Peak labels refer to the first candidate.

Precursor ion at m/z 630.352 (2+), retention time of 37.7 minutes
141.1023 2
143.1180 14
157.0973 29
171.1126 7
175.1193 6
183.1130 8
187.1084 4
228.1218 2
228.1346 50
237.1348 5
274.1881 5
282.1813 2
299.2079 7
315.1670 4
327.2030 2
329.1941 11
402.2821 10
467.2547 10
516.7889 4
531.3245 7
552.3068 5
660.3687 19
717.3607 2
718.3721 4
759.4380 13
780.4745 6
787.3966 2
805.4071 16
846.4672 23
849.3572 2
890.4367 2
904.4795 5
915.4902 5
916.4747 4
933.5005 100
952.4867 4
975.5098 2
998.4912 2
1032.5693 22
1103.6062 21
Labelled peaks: internal VA-28 143.1180 | b2 157.0973 | internal VA 171.1126 | internal VS 187.1084 | b3 228.1346 | a4 299.2079 | b4 327.2030 | y3 402.2821 | y8(2+) 467.2547 | y9(2+) 516.7889 | y4 531.3245 | y10(2+) 552.3068 | y5 660.3687 | y6 759.4380 | y7 846.4672 | y8-18 915.4902 | y8-17 916.4747 | y8 933.5005 | y9 1032.5693 | y10 1103.6062
Peptide call: GVAVSSVEEVRK (prob. 99%)
Theoretical neutral mass: 1258.6881 Da
Intensity explained: 80%
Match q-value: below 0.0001
Protein's organism: Cajanus cajan
Measured neutral mass: 1258.689 Da
Residues the ladder does not order: G1-V2, V10-K12

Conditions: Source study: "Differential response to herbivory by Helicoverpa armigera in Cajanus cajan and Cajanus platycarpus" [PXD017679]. The sample originates from Cajanus cajan. Recorded for this sample: material: leaf. Digestion of the proteins employed trypsin. Spectra from Q Exactive HF.